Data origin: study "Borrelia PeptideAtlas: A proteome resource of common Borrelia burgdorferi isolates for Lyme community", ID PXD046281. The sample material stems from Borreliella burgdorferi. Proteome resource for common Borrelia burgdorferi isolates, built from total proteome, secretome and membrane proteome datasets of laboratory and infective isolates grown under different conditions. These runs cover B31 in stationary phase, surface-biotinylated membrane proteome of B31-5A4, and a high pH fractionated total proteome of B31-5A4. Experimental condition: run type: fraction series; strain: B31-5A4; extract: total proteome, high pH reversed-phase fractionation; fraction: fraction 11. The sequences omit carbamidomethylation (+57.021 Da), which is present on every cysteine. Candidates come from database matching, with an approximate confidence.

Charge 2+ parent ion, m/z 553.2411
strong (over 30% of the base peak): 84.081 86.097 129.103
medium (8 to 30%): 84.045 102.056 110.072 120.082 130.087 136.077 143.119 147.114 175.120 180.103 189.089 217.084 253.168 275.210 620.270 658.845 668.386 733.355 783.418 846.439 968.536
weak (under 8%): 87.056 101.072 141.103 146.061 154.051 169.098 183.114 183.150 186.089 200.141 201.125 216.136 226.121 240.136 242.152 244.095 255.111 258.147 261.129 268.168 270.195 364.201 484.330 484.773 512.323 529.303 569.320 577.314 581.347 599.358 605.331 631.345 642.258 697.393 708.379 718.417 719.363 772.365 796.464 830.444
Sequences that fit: unknown
Precursor neutral mass: 1104.468 Da